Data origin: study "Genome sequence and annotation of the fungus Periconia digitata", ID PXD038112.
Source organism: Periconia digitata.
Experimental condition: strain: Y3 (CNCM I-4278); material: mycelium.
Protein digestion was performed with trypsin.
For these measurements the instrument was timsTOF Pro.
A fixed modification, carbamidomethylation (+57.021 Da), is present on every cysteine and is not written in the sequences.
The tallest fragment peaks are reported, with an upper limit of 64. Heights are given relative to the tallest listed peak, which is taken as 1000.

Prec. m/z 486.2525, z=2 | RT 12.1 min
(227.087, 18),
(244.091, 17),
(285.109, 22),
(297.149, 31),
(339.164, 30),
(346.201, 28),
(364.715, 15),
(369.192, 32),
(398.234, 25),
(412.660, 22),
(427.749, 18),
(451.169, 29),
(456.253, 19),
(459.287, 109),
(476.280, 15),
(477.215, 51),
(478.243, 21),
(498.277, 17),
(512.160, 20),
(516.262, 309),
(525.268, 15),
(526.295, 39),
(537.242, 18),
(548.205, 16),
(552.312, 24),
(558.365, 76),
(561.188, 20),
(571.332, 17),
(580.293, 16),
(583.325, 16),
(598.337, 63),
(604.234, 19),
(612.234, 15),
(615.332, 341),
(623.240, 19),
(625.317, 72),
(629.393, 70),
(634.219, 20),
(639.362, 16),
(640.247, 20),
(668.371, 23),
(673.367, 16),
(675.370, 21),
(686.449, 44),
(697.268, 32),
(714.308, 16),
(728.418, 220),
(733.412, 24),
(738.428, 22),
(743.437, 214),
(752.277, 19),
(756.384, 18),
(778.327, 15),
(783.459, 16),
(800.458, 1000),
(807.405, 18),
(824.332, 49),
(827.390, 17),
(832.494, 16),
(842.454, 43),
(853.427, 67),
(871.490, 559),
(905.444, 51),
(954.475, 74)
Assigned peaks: 244.091 [b2]; 339.164 [b3-18]; 364.715 [y6^2+]; 369.192 [y3]; 456.253 [b4]; 516.262 [y4]; 615.332 [y5]; 728.418 [y6]; 842.454 [y7]
Top hit: ENIVFGHR [0.99]
Modifications: none
Monoisotopic mass: 970.4985 Da
Mass error: -8.2 ppm
Share of listed intensity explained: 24%
Bonds covered: 5 of 7
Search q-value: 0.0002
From protein: Multidrug resistance-associated protein 1 (PDIGIT_LOCUS6457, A0A9W4UDL6)
Organism: Periconia digitata
Likely co-fragmented peptide: VAGGGAVLAAGK, 2+, precursor 485.78. Ions: 459.287 [y5]; 629.393 [y7]; 743.437 [y9]; 800.458 [y10]; 871.490 [y11]